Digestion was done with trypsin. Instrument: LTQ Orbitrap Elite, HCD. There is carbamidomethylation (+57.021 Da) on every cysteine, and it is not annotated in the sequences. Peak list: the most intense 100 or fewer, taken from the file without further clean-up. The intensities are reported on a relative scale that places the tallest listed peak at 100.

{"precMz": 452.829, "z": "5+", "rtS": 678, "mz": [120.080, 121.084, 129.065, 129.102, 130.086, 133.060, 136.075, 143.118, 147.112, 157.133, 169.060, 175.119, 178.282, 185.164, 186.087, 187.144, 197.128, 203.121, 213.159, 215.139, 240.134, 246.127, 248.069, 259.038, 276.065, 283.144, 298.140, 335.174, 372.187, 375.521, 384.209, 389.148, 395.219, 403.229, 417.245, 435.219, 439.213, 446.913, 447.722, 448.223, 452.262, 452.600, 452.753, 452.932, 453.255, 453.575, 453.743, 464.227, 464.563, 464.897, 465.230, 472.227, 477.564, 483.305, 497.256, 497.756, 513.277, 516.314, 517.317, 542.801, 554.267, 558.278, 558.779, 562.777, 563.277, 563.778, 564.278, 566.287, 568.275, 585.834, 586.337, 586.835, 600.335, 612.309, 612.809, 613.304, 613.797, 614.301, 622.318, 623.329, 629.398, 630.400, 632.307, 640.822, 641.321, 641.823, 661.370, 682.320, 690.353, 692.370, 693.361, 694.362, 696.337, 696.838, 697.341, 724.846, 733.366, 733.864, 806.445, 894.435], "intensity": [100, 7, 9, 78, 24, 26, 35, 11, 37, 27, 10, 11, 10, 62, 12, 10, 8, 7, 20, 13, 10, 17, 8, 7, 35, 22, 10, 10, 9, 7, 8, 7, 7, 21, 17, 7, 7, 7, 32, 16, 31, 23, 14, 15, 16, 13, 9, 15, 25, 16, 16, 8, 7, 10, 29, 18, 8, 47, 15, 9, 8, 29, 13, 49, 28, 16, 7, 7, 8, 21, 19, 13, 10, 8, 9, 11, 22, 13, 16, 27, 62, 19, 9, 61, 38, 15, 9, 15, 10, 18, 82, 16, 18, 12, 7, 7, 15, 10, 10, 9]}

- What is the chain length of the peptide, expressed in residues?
  Residues: 19.

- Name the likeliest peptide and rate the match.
  FYKENLGQGVMVHRHEGMK [0.99]

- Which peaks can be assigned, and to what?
  120.080 = immonium F | 129.102 = y(1)-H2O | 640.822 = y(11)++ | 562.777 = y(9)++ | 641.321 = y(11)++ isotope | 147.112 = y(1) | 136.075 = immonium Y | 447.722 = y(7)++ | 497.256 = y(8)++ | 563.277 = y(9)++ isotope | 130.086 = y(1)-NH3 | 283.144 = a(2) | 696.337 = y(12)-NH3++ | 497.756 = y(8)++ isotope | 448.223 = y(7)++ isotope | 563.778 = y(9)++ 2nd isotope | 682.320 = b(5) | 641.823 = y(11)++ 2nd isotope | 733.366 = y(13)++ | 696.838 = y(12)-NH3++ isotope | 733.864 = y(13)++ isotope | 335.174 = y(3) | 632.307 = y(11)-NH3++ | 612.809 = y(10)++ isotope | 372.187 = internal-KEN | 894.435 = y(7) | 554.267 = y(9)-NH3++ | 612.309 = y(10)++ | 568.275 = b(4) | 121.084 = immonium F isotope | 439.213 = y(7)-NH3++ | 564.278 = y(9)++ 3rd isotope | 697.341 = y(12)-NH3++ 2nd isotope | 724.846 = y(13)-NH3++ | 375.521 = y(9)+++

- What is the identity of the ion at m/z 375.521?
  m/z 375.521 is labelled y(9)+++, which refers to the last 9 residues (MVHRHEGMK), charge 3+.

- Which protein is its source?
  Epoxide hydrolase 1 (Ephx1, Q9D379), residues 373 to 391.

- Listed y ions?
  y1, y3, y7, y8, y9, y10, y11 and y13.

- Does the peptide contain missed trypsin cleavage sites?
  Uncut after K3 and R14; total 2.